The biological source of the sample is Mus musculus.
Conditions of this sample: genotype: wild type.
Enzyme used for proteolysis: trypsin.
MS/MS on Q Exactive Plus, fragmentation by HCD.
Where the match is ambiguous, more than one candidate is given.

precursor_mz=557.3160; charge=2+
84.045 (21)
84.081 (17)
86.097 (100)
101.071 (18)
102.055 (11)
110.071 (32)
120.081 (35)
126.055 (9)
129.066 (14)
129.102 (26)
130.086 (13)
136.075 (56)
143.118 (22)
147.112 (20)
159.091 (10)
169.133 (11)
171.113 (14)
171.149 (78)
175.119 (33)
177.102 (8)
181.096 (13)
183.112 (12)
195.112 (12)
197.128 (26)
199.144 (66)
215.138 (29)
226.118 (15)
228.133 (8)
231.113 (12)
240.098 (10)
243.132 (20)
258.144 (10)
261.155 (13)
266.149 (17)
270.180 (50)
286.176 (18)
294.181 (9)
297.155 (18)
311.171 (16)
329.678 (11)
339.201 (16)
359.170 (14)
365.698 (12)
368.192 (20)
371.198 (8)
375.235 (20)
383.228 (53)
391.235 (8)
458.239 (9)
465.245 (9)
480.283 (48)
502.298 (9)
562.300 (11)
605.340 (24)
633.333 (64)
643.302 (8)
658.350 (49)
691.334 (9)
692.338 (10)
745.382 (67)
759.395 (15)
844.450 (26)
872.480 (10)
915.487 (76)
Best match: VVAVSPAN[Deamidated]ISR (95%)
PTMs: deamidation on N8 | Calculated mass: 1112.6190 Da | Bond coverage: 6 of 10 | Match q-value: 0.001 | From protein: Plexin-B1 (Plxnb1, Q8CJH3) | Residues: 536-546 | Organism: Mus musculus | Residues whose order the peaks leave open: P6-N8, I9-S10
Peaks accounted for:
mz,ion
86.097,imm. L/I
171.149,a2
175.119,y1
199.144,b2
258.144,int. AVS
270.180,b3
329.678,y6²⁺
375.235,y3
658.350,y6
745.382,y7
844.450,y8
915.487,y9